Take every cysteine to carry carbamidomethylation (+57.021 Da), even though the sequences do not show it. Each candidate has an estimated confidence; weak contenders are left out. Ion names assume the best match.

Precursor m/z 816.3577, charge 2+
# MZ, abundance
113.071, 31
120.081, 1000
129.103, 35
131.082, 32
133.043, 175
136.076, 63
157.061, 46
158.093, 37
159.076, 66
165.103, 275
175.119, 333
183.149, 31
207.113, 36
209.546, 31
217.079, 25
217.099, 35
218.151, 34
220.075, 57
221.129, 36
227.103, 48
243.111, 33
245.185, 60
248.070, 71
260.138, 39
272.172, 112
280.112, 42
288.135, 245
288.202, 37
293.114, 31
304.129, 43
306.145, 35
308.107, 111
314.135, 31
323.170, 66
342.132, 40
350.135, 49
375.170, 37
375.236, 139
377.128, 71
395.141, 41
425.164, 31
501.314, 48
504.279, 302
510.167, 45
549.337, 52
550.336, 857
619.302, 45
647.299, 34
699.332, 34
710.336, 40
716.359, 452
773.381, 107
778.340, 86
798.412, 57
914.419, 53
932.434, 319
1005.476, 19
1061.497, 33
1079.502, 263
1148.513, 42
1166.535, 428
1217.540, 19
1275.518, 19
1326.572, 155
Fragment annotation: 175.119 [y1 +R], 288.202 [y2 +I], 375.236 [y3 +S], 504.279 [y4 +E], 619.302 [y5 +D], 716.359 [y6 +P], 932.434 [y8 +DT], 1079.502 [y9 +F], 1166.535 [y10 +S], 1326.572 [y11 +C], 159.076 [b2 +GT], 306.145 [b3 +F], 158.093 [y1-NH3], 699.332 [y6-NH3], 914.419 [y8-H2O], 1061.497 [y9-H2O], 288.135 [b3-H2O], 131.082 [a2], 220.075 [internal-CS-CO], 248.070 [internal-CS], 280.112 [internal-FC-CO], 308.107 [internal-FC], 314.135 [internal-DTP], 342.132 [internal-PDE], 350.135 [internal-SFD], 377.128 [internal-FCS-H2O], 395.141 [internal-FCS], 510.167 [internal-CSFD], 120.081 [imm(F)], 133.043 [imm(C(cam))]
First choice: GTFCSFDTPDESIR
Confidence: 99%
Modified residues: only the fixed ones | Precursor mass error: +4.6 ppm | Share of listed intensity explained: 65% | Backbone bonds with an ion: 11 of 13

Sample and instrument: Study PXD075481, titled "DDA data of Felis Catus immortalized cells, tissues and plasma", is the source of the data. Derived from Felis catus. Experimental condition: material: brain tissue; health: healthy. The digestion used trypsin. The instrument was Q Exactive HF, and the fragmentation method was HCD.